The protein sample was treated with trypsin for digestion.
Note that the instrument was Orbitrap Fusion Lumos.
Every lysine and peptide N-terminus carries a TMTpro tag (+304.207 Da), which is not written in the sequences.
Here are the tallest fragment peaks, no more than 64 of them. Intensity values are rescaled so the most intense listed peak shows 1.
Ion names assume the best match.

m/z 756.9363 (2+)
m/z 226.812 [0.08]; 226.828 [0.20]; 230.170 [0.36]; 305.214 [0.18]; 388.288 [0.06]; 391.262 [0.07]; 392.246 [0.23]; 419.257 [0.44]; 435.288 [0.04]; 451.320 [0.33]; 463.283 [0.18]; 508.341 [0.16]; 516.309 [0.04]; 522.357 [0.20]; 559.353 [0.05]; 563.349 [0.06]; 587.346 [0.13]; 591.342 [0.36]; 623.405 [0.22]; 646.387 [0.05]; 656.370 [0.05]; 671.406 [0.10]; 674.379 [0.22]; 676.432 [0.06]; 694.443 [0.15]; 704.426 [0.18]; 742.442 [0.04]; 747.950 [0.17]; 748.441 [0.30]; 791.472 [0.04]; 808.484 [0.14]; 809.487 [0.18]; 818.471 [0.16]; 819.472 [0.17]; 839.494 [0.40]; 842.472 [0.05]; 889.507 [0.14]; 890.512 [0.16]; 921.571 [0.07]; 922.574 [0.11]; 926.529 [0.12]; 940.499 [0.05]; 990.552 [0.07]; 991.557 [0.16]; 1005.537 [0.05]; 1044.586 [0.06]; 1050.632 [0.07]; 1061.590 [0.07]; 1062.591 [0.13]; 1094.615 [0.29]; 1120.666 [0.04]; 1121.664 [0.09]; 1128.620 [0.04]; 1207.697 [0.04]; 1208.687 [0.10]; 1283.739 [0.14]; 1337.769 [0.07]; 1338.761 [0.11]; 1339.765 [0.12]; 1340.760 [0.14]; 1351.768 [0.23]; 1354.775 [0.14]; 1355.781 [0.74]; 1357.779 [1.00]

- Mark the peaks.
  419.26 (b(1)) | 839.49 (y(5)) | 451.32 (y(1)) | 1094.62 (y(8)) | 674.38 (b(4)) | 305.21 (intact tag) | 508.34 (y(2)) | 587.35 (b(3)) | 926.53 (y(6)) | 671.41 (y(3)) | 391.26 (a(1)) | 656.37 (b(4)-H2O) | 646.39 (a(4)) | 842.47 (b(6)) | 1005.54 (b(7)) | 559.35 (a(3)) | 516.31 (b(2)) | 742.44 (y(4))

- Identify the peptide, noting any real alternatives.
  NPASPAYGK (prob. 0.99)
Likely interfering peptide: SAQLNATAK (2+, m/z 756.45): 463.28 (b(2)) | 522.36 (y(2)) | 591.34 (b(3)) | 623.41 (y(3)) | 694.44 (y(4)) | 704.43 (b(4)) | 808.48 (y(5)) | 818.47 (b(5)) | 889.51 (b(6)) | 921.57 (y(6)) | 990.55 (b(7)) | 1061.59 (b(8)) | 1120.67 (y(8))